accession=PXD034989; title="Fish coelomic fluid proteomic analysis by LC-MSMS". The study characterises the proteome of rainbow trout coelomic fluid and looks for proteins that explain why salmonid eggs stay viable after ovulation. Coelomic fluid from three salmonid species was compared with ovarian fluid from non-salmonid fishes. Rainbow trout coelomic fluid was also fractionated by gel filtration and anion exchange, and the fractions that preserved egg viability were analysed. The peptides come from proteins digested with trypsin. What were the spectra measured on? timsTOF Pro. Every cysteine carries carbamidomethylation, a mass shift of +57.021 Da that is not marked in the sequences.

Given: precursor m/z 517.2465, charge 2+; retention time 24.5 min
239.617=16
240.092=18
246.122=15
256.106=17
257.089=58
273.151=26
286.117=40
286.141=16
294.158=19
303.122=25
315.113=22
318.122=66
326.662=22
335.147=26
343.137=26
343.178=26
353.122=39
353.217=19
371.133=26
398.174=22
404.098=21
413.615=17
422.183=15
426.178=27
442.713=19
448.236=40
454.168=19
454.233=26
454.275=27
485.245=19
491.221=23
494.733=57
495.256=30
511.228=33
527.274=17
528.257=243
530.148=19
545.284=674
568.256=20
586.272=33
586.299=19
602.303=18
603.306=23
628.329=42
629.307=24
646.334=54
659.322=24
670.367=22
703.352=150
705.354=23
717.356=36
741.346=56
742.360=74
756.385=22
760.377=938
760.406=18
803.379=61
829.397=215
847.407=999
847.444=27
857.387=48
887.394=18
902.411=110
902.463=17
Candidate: WSGGTPICR
Reliability: 99%
Close rivals: none found
Formula: C44H68N14O13S; Calculated mass: 1032.4811 Da; Explained intensity: 75%; Cleavages seen: 7 of 8; Neutral mass: 1032.478 Da
Peak annotations: 847.407 = y8 | 760.377 = y7 | 545.284 = y4 | 528.257 = y4-NH3 | 829.397 = y8-H2O | 703.352 = y6 | 742.360 = y7-H2O | 318.122 = y2-NH3 | 646.334 = y5 | 628.329 = y5-H2O | 448.236 = y3 | 586.272 = b6 | 343.178 = y6-H2O++ | 273.151 = y4++ | 335.147 = y2 | 629.307 = y5-NH3 | 568.256 = b6-H2O | 256.106 = b2-H2O | 527.274 = y4-H2O | 246.122 = a2